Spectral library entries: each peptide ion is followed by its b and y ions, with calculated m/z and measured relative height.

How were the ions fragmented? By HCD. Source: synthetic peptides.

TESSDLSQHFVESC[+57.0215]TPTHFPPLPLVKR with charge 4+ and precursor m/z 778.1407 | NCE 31
175.12 19 y1
231.10 76 b2
306.71 2 y5^2
318.13 7 b3
460.31 22 y8^2
493.21 1 b9^2
515.37 2 y4
520.19 1 b5
533.84 2 y9^2
612.42 15 y5
701.42 7 y12^2
754.73 6 y19^3
822.56 10 y7
826.43 7 y21^3
864.12 6 y22^3
875.48 10 y15^2
919.61 100 y8
931.48 12 y24^3
940.00 8 y16^2
960.49 52 y25^3
989.53 10 y17^2
1003.50 6 y26^3
1063.07 10 y18^2
1066.68 14 y9
1131.60 9 y19^2

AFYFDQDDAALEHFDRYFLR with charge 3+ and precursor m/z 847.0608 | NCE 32
175.12 31 y1
219.11 34 b2
382.18 24 b3
733.88 13 y11^2
754.44 15 y5
769.40 75 y12^2
826.91 56 y13^2
884.43 41 y14^2
948.46 50 y15^2
1005.97 100 y16^2
1079.50 99 y17^2
1161.03 42 y18^2

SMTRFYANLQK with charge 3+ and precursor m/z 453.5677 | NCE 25
147.11 6 y1
219.08 6 b2
238.62 1 b4^2
275.17 1 y2
312.15 1 b5^2
388.26 3 y3
476.23 1 b4
502.30 8 y4
520.29 3 y8^2
570.81 100 y9^2
573.34 11 y5
623.30 3 b5
636.33 17 y10^2
736.40 3 y6
786.36 1 b6
857.40 1 b7

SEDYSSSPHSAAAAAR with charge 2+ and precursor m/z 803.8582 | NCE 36
175.12 13 y1
217.08 20 b2
246.16 2 y2
317.19 5 y3
332.11 57 b3
377.70 17 y8^2
388.23 8 y4
426.23 16 y9^2
459.27 11 y5
469.74 3 y10^2
495.17 5 b4
513.26 4 y11^2
530.30 18 y6
556.78 6 y12^2
582.20 3 b5
617.34 44 y7
638.31 6 y13^2
695.82 4 y14^2
754.40 20 y8
851.45 100 y9
938.48 32 y10
1025.51 36 y11
1112.54 38 y12
1275.61 6 y13
1390.63 4 y14

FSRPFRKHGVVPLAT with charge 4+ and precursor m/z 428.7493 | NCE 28
120.07 79 y1
191.10 11 y2
371.87 3 b9^3
391.21 3 b3
404.90 19 b10^3
437.92 49 b11^3
460.27 5 b7^2
461.28 39 y9^2
470.27 100 b12^3
507.96 24 b13^3
522.31 15 y14^3
528.80 7 b8^2
531.64 18 b14^3
557.31 10 b9^2
606.84 14 b10^2
656.38 53 b11^2
761.44 38 b13^2

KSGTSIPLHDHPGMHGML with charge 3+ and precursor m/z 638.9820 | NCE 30
132.10 25 y1
216.13 18 b2
263.14 10 y2
320.16 5 y3
440.20 16 y8^2
457.22 33 y4
461.26 12 b9^2
518.77 36 b10^2
566.24 31 y10^2
574.32 45 b6
587.30 45 b11^2
645.28 16 y6
664.34 21 b13^2
671.31 74 y12^2
729.86 36 b14^2
742.34 100 y7
771.37 18 y14^2
784.46 23 b8
798.39 22 b15^2
826.90 35 b16^2
850.41 35 y16^2
879.40 25 y8
892.42 10 b17^2
893.92 77 y17^2
994.42 21 y9
1036.54 17 b10
1131.48 12 y10
1341.62 35 y12

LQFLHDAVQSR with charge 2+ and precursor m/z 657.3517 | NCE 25
175.12 6 y1
242.15 63 b2
262.15 3 y2
389.22 42 b3
390.21 12 y3
406.70 24 y7^2
489.28 7 y4
502.30 9 b4
536.78 100 y9^2
560.32 22 y5
600.81 31 y10^2
639.36 17 b5
675.34 49 y6
754.39 11 b6
812.40 100 y7
825.43 7 b7
1052.55 5 b9
1072.55 71 y9

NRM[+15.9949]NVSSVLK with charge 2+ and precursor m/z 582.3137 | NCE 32
147.11 100 y1
260.20 83 y2
271.15 6 b2
316.15 11 b5^2
359.27 8 y3
359.67 5 b6^2
403.18 12 b7^2
446.30 7 y4
452.72 6 b8^2
509.26 2 b9^2
525.29 2 y9^2
532.23 4 b4
533.33 8 y5
631.30 10 b5
632.40 2 y6
718.33 10 b6
746.44 3 y7
805.36 42 b7
893.48 3 y8
904.43 88 b8
1017.51 47 b9

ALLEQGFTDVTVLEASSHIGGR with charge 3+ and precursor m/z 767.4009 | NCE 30
175.12 9 y1
185.13 100 b2
232.14 5 y2
289.16 26 y3
298.21 47 b3
402.25 15 y4
427.26 22 b4
457.23 8 y9^2
513.77 10 y10^2
539.30 14 y5
555.31 10 b5
563.30 7 y11^2
612.34 6 b6
613.83 24 y12^2
626.34 19 y6
663.36 19 y13^2
713.37 35 y7
720.88 19 y14^2
771.40 44 y15^2
784.41 39 y8
844.93 21 y16^2
873.44 92 y17^2
913.45 62 y9
937.47 49 y18^2
1002.00 48 y19^2
1026.53 69 y10
1058.54 18 y20^2
1125.60 28 y11
1226.65 45 y12
1325.72 9 y13
1440.74 7 y14
1541.79 10 y15

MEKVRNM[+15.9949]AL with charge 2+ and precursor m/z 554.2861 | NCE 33
132.10 27 y1
261.09 28 b2
424.24 58 y7^2
620.32 62 y5
719.39 87 y6
847.48 100 y7
976.52 47 y8

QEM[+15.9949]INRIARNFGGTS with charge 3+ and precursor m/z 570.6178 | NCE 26
106.05 100 y1
207.10 32 y2
258.11 11 b2
264.12 2 y3
405.14 3 b3
539.79 4 y10^2
596.81 27 y11^2
621.82 3 b10^2
653.35 39 y12^2
723.87 5 b12^2
726.87 58 y13^2
752.38 31 b13^2
791.39 24 y14^2
802.90 36 b14^2
809.39 8 y8
922.47 3 y9